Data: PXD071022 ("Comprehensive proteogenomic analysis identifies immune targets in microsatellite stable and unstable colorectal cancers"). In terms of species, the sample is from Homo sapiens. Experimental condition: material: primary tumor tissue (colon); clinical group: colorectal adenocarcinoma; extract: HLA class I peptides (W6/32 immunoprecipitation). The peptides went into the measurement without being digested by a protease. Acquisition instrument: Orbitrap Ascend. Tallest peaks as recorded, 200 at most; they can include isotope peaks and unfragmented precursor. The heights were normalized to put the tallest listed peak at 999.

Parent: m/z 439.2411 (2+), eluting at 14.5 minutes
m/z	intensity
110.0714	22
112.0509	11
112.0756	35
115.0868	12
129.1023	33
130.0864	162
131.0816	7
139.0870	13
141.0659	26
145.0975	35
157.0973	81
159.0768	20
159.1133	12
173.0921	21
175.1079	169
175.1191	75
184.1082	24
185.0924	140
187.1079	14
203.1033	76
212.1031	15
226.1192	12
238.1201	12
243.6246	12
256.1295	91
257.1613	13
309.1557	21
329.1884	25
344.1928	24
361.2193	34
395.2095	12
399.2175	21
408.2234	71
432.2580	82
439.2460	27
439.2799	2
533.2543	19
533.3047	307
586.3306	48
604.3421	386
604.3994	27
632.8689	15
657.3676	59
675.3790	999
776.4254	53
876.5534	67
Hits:
  TTAATASVR (prob. 99%)
PTMs: none | Molecular formula: C35H64N12O14 | Precursor mass error: +1.3 ppm | Explained intensity: 79% | Backbone bonds with an ion: 7 of 8 | Protein's organism: Homo sapiens | Neutral mass: 876.468 Da
Explained peaks: 175.1191 = y1, 361.2193 = y3, 432.2580 = y4, 533.3047 = y5, 604.3421 = y6, 675.3790 = y7, 776.4254 = y8, 203.1033 = b2, 257.1613 = y2-17, 344.1928 = y3-17, 586.3306 = y6-18, 657.3676 = y7-18, 329.1884 = y7-18^2, 185.0924 = b2-18, 256.1295 = b3-18, 175.1079 = a2, 131.0816 = internal-AS-28, 141.0659 = internal-AS-18, 145.0975 = internal-TA-28, 159.0768 = internal-AS, 159.1133 = internal-SV-28, 173.0921 = internal-TA, 187.1079 = internal-SV